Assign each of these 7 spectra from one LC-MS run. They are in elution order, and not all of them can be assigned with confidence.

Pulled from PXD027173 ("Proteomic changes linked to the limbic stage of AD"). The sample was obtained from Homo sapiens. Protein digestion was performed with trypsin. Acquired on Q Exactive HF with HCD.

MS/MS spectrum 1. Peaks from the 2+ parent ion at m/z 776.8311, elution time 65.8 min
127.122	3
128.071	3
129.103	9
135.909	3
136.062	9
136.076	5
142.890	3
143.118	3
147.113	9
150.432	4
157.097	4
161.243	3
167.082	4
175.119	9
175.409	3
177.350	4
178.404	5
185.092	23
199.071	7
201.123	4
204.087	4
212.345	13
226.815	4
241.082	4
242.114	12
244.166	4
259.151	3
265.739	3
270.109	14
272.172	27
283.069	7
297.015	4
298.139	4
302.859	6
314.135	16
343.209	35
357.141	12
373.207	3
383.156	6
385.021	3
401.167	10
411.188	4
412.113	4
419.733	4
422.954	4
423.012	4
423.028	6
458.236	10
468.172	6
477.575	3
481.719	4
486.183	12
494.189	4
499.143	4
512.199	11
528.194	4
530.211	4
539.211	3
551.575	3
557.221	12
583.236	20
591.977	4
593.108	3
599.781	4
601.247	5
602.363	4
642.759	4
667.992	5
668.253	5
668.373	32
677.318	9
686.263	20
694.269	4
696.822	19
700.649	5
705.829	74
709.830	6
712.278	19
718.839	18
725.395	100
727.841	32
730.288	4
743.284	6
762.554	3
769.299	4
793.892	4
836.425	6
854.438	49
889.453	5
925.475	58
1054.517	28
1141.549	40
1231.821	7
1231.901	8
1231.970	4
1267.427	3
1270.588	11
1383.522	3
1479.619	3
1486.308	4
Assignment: TT[+79.9663]ESEAEGPLDAPR [75%] or T[+79.9663]TESEAEGPLDAPR [25%]
The peaks do not settle the modification site.
Matched peaks for the leading candidate: y1 (175.119); b2-H3PO4 (185.092); y2 (272.172); b2 (283.069); b3-H3PO4 (314.135); y3 (343.209); b4-H3PO4 (401.167); b3 (412.113); y4 (458.236); b4 (499.143); b5-H3PO4 (530.211); b6-H3PO4 (601.247); y6 (668.373); y13-H3PO4++ (677.318); y7 (725.395); prec-H3PO4++ (727.841); b7-H3PO4 (730.288); y8-H2O (836.425); y8 (854.438); y9 (925.475); y10 (1054.517); y11 (1141.549); y12 (1270.588)

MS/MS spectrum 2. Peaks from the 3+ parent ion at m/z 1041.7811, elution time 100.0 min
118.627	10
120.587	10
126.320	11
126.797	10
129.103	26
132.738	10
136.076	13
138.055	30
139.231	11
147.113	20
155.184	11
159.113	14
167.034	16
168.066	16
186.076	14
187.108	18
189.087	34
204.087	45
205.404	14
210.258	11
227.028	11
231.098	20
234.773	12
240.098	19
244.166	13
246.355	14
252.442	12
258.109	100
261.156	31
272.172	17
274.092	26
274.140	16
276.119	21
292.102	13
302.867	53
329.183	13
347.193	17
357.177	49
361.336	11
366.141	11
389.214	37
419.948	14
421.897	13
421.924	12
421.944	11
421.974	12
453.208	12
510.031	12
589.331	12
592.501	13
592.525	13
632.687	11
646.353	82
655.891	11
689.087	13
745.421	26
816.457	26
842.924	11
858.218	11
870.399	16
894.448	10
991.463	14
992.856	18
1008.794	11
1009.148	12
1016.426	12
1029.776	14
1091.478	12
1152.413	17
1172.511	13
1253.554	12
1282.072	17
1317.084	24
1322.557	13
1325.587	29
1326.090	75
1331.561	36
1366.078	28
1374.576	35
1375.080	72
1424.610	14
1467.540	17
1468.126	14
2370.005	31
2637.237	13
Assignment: STSVSGEMYTLEHNDGSQS[+79.9663]DTAVGTVGAGGK isolated at M+1 [65%] or STSVSGEMYTLEHNDGS[+79.9663]QSDTAVGTVGAGGK isolated at M+1 [30%] or STSVSGEMYTLEHNDGSQSDT[+79.9663]AVGTVGAGGK isolated at M+1 [5%]
The peaks do not settle the modification site.
Matched peaks for the leading candidate: y1-H2O (129.103); imm(Y) (136.076); y1 (147.113); y2-NH3 (187.108); b2 (189.087); b3-H2O (258.109); y3 (261.156); internal SVS (274.140); b3 (276.119); internal TAVG (329.183); b4-H2O (357.177); y5 (389.214); y7 (589.331); y8 (646.353); y9 (745.421); y10 (816.457); y19-H3PO4++ (870.399); y21-H3PO4++ (991.463); prec-H3PO4+++ (1008.794); y23++ (1172.511); y25-H3PO4++ (1253.554); y26-H3PO4++ (1282.072); y26-NH3++ (1322.557); y27-H3PO4++ (1325.587); y27-H3PO4++ isotope (1326.090); y27++ (1374.576); y27++ isotope (1375.080)

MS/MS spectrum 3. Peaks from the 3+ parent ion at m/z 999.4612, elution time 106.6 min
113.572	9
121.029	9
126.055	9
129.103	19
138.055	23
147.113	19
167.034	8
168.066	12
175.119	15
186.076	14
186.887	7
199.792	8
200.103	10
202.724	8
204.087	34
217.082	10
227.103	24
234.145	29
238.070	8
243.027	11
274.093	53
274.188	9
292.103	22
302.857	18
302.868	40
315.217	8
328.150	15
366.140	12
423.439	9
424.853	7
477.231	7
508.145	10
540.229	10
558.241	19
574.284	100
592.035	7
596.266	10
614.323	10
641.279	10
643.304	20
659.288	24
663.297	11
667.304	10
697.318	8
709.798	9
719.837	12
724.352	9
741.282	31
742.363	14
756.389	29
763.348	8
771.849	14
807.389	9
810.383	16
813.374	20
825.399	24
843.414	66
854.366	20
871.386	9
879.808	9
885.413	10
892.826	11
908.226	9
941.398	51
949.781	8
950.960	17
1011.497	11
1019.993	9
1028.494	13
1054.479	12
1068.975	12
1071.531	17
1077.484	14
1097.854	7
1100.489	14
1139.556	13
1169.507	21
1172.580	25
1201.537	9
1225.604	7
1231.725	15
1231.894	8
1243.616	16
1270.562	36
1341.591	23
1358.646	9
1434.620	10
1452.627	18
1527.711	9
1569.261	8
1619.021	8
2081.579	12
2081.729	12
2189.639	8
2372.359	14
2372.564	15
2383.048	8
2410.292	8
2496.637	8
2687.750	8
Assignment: LAPETTETPAGASETAQATDLSLS[+79.9663]PGGESK [99%]
Monoisotopic mass: 2995.3547 Da
Matched peaks: y1-H2O (129.103); y1 (147.113); internal AQ (200.103); internal SE (217.082); internal PE (227.103); y2 (234.145); internal PET (328.150); y5 (477.231); internal PETTE (558.241); y6 (574.284); y7-H3PO4 (643.304); internal PETTET (659.288); b7-H2O (724.352); y7 (741.282); b7 (742.363); y8-H3PO4 (756.389); b8-H2O (825.399); b8 (843.414); y8 (854.366); y9 (941.398); b10 (1011.497); y22-H3PO4++ (1028.494); y10 (1054.479); y22-NH3++ (1068.975); y11-H3PO4 (1071.531); y22++ (1077.484); b12 (1139.556); y11 (1169.507); y12-H3PO4 (1172.580); y13-H3PO4 (1243.616); y12 (1270.562); y13 (1341.591); y14-NH3 (1452.627); b16 (1527.711)

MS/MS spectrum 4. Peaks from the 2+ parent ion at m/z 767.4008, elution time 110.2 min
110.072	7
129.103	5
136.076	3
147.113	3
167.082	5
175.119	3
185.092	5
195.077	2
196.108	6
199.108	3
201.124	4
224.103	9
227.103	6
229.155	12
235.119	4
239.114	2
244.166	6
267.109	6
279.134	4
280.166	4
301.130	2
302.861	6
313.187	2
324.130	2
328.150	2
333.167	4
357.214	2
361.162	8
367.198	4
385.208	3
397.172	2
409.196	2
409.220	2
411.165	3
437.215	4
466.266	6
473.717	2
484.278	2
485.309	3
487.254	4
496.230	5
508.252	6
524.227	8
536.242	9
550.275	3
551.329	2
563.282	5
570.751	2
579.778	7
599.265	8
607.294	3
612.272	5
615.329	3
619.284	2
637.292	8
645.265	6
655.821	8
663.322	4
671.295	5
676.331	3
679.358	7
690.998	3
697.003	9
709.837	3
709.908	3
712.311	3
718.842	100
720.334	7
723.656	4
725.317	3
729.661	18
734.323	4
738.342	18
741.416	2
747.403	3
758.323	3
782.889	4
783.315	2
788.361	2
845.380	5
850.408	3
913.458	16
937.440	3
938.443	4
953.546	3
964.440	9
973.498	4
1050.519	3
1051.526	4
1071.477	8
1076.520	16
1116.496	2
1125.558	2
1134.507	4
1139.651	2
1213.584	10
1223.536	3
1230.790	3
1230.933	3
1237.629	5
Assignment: PSISVISPTS[+79.9663]PGALK [60%] or PSISVIS[+79.9663]PTSPGALK [15%] or PSISVISPT[+79.9663]SPGALK [10%] or none of these [15%]
The peaks do not settle the modification site.
Matched peaks for the leading candidate: y1-H2O (129.103); y1 (147.113); b2-H2O (167.082); b2 (185.092); b3-H2O (280.166); a4 (357.214); b4-H2O (367.198); b4 (385.208); b5-H2O (466.266); b5 (484.278); y5 (485.309); y8 (850.408); y9 (937.440); y10 (1050.519)

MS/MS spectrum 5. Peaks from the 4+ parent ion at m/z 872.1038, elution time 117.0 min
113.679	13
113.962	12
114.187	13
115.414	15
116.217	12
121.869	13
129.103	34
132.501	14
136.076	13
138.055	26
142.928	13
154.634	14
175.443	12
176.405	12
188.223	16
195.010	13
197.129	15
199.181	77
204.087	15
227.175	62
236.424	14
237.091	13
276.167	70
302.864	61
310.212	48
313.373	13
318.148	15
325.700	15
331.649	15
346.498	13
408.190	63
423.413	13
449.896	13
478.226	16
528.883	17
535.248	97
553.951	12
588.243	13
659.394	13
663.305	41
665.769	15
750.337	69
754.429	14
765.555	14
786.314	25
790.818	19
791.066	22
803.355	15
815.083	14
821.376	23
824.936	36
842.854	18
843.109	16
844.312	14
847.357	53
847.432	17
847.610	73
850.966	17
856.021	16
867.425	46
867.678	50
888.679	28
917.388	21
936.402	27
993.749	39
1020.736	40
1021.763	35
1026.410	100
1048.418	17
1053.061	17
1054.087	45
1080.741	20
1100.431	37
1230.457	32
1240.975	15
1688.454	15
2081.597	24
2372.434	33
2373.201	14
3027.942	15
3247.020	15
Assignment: LLT[+79.9663]PDEIKQS[+79.9663]PDEFC[+57.0215]HSDFEDASQGSDTR isolated at M+1 [85%] or none of these [15%]
Monoisotopic mass: 3483.3851 Da
Matched peaks: a2 (199.181); b2 (227.175); y2 (276.167); b3-H3PO4 (310.212); b3 (408.190); y4 (478.226); y5 (535.248); y6 (663.305); y7 (750.337); y8 (821.376); prec-H3PO4++++ (847.357); prec-H3PO4++++ isotope (847.610); b21+++ (888.679); y9 (936.402); y26+++ (1026.410); y10-NH3 (1048.418); y19++ (1100.431)

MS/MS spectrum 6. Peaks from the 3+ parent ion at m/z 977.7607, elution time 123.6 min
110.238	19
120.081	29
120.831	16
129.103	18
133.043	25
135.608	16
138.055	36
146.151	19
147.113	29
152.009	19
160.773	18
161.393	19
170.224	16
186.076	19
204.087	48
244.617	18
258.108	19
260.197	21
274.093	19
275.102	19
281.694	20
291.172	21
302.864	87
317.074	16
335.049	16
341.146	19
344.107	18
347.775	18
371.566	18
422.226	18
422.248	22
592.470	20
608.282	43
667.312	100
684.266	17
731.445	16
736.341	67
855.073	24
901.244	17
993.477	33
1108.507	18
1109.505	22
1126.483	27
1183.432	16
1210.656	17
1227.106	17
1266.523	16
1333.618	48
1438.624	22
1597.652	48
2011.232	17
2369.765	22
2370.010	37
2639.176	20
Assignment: DSS[+79.9663]PPGPRPTAFFC[+57.0215]PQDGSLGAGSSAMR isolated at M+1 [40%] or DS[+79.9663]SPPGPRPTAFFC[+57.0215]PQDGSLGAGSSAMR isolated at M+1 [15%] or none of these [45%]
The peaks do not settle the modification site.
Matched peaks for the leading candidate: imm(F) (120.081); imm(C(cam)) (133.043); internal PQD (341.146); y6 (608.282); y14++ (667.312); y8 (736.341); y11 (993.477); y12 (1108.507); y12 isotope (1109.505); b21++ (1126.483); y14 (1333.618); b14 (1597.652)

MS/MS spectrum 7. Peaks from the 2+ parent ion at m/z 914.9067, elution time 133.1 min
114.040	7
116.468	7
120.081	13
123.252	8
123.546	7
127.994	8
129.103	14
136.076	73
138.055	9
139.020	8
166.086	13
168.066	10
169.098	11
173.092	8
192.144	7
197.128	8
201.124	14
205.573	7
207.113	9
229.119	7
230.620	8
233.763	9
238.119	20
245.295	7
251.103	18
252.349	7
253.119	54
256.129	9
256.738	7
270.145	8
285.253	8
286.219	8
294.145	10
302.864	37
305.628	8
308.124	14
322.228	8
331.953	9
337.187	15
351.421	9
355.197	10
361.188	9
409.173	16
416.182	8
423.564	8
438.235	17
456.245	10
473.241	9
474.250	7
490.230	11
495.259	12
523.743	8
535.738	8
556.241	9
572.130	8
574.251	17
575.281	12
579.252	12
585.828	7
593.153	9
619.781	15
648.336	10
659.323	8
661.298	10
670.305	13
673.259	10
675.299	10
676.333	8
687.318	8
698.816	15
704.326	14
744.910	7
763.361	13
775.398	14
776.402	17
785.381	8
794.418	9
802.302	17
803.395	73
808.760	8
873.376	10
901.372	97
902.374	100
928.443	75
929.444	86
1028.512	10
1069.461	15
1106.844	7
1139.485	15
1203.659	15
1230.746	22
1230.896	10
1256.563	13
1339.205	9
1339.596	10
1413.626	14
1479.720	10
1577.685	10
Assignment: KYS[+79.9663]DVEVPASVTGYSF [99%]
Monoisotopic mass: 1827.7968 Da
Matched peaks: imm(F) (120.081); imm(Y) (136.076); y1 (166.086); internal PAS-H2O (238.119); y2 (253.119); internal PAS (256.129); internal GYS (308.124); internal VPAS (355.197); b3-H3PO4 (361.188); internal TGYS (409.173); y3 (416.182); internal PASVT (456.245); y5-H2O (556.241); y5 (574.251); b5-H3PO4 (575.281); b5 (673.259); b6-H3PO4 (704.326); b6 (802.302); b7-H3PO4 (803.395); a7 (873.376); b7 (901.372); b7 isotope (902.374); y9 (928.443); y9 isotope (929.444); b9 (1069.461); b13 (1413.626)